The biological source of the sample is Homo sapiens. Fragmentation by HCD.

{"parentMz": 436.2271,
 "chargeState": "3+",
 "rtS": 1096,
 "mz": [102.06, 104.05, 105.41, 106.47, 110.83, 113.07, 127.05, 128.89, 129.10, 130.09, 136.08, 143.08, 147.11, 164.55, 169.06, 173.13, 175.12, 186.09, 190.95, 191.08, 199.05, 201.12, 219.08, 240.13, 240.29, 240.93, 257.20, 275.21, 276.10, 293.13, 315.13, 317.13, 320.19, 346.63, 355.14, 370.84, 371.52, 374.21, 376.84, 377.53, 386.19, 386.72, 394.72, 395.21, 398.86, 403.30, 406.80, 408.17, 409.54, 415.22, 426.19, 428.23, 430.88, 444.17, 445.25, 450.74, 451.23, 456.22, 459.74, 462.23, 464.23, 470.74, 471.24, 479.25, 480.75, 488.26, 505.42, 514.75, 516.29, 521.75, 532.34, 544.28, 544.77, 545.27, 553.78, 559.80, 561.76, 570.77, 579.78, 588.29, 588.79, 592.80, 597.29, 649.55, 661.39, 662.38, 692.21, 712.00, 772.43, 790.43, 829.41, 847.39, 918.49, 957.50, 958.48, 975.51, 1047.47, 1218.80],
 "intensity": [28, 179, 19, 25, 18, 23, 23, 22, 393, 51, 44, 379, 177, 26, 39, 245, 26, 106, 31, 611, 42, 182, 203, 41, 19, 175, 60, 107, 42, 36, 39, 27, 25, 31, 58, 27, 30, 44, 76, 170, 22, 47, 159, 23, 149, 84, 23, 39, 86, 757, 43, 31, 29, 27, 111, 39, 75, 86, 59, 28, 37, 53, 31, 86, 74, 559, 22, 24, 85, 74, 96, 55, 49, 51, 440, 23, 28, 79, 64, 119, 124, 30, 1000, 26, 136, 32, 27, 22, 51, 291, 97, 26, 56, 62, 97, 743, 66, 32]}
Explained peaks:
- y1 +K, 147.11
- y2 +K, 275.21
- y3 +K, 403.30
- y4 +E, 532.34
- y5 +E, 661.39
- y6 +E, 790.43
- y7 +Q, 918.49
- y7++, 459.74
- y8 +G, 975.51
- y8++, 488.26
- y9++ +M, 553.78
- y10++ +S, 597.29
- b2 +IS, 201.12
- y1-H2O, 129.10
- y1-NH3, 130.09
- y2-H2O, 257.20
- y6-H2O++, 386.72
- y7-H2O++, 450.74
- y7-NH3++, 451.23
- y8-H2O, 957.50
- y8-NH3, 958.48
- y8-H2O++, 479.25
- y9-H2O++, 544.77
- y10-H2O++, 588.29
- a2, 173.13
- internal GQ, 186.09
- internal SM-CO, 191.08
- internal SM, 219.08
- internal SMG, 276.10
- internal GQE, 315.13
- internal MGQ, 317.13
- Imm-E, 102.06
- Imm-M, 104.05
- y9-H2O++ M+1, 545.27
- y10-H2O++ M+1, 588.79
Assignment: ISMGQEEEKKK
Assignment confidence: 99%
Monoisotopic mass: 1305.6599 Da
Error: -0.3 ppm
Backbone bonds with an ion: 10 of 10
Source protein: Ornithine transcarbamylase, mitochondrial (OTC, P00480)
Protein's organism: Homo sapiens
Order not shown by the fragments: none